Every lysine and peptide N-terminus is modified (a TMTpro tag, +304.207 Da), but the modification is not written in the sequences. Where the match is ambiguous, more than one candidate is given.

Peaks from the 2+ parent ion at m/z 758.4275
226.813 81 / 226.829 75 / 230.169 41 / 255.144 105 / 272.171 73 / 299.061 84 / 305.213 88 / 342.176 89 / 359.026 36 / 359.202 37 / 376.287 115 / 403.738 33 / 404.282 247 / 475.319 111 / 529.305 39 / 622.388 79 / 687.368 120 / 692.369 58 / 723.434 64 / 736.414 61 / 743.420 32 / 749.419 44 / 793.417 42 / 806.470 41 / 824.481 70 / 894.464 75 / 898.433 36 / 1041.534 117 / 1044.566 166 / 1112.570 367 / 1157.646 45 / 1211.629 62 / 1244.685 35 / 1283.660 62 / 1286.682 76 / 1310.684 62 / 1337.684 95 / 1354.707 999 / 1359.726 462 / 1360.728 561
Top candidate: VAFTTYGISPR - almost certain, 99%
Mods: only the fixed ones | Chemical formula: C64[13C]7H111N15[15N]2O19 | Theoretical neutral mass: 1514.8418 Da | Mass error: -0.9 ppm | Protein: Outer membrane protein beta-barrel domain-containing protein (Bd2526, Q6MK84) | Protein's organism: Bdellovibrio bacteriovorus | Measured neutral mass: 1514.840 Da | Order taken from the database: P10-R11
Annotation:
226.813 81 = n/a / 226.829 75 = n/a / 230.169 41 = n/a / 255.144 105 = y2-NH3 / 272.171 73 = y2 / 299.061 84 = n/a / 305.213 88 = cleaved tag / 342.176 89 = y3-NH3 / 359.026 36 = n/a / 359.202 37 = y3 / 376.287 115 = a1 / 403.738 33 = n/a / 404.282 247 = b1 / 475.319 111 = b2 / 529.305 39 = y5 / 622.388 79 = b3 / 687.368 120 = n/a / 692.369 58 = y6 / 723.434 64 = b4 / 736.414 61 = n/a / 743.420 32 = n/a / 749.419 44 = p-H2O^2+ / 793.417 42 = y7 / 806.470 41 = b5-H2O / 824.481 70 = b5 / 894.464 75 = y8 / 898.433 36 = n/a / 1041.534 117 = y9 / 1044.566 166 = b7 / 1112.570 367 = y10 / 1157.646 45 = b8 / 1211.629 62 = n/a / 1244.685 35 = b9 / 1283.660 62 = n/a / 1286.682 76 = n/a / 1310.684 62 = n/a / 1337.684 95 = n/a / 1354.707 999 = n/a / 1359.726 462 = n/a / 1360.728 561 = n/a

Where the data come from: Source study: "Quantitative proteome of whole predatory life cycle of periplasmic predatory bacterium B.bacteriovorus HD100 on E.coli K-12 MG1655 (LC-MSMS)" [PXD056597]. Sample source (organism): Bdellovibrio bacteriovorus HD100. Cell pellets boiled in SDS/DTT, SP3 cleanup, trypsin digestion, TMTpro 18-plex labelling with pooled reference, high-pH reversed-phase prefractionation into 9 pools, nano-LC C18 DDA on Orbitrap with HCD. Sample details: strain: HD100 and K-12 MG1655; material: cell pellet; genotype: wild type; medium: Ca/HEPES buffer. The enzyme used for digestion was trypsin. MS instrument: Orbitrap Fusion Lumos.